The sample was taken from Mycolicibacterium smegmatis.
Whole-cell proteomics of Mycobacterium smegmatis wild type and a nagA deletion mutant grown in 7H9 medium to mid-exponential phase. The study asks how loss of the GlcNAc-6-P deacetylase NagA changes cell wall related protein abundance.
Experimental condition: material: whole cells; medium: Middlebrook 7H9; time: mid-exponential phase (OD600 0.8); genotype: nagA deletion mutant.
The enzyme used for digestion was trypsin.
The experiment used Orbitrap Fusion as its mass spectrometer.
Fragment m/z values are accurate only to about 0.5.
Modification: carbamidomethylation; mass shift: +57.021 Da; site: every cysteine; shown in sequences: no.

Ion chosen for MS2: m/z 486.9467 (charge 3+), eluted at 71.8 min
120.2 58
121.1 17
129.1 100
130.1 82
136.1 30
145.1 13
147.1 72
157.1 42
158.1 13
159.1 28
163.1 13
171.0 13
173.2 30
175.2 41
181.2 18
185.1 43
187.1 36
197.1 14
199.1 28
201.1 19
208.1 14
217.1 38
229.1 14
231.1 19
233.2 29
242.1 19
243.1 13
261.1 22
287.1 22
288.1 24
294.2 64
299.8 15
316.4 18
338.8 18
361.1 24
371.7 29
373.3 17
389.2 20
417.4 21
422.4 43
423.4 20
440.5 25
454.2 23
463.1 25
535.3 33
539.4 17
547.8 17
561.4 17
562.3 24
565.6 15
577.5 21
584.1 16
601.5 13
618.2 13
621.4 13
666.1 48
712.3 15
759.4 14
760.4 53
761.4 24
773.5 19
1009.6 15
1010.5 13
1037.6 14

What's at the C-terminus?
Residue: lysine (K).

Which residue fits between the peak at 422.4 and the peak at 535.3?
Gap of 112.9 observed, consistent with residue mass 113.1 for leucine or isoleucine (L/I).

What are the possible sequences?
1. KFRFPTFLGAFK (near certain, 99%)

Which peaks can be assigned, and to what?
147.1	y1 +K
294.2	y2 +F
422.4	y4 +GA
535.3	y5 +L
666.1	y11++
338.8	b5++
463.1	b7++ +TF
1037.6	b8 +L
547.8	b9++ +G
129.1	y1-H2O
561.4	b4-H2O
562.3	b4-NH3
120.2	imm. F

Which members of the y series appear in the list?
y1, y2, y4, y5 and y11.

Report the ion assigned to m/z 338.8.
At m/z 338.8: b5++, corresponding to the first 5 residues (KFRFP), charge 2+.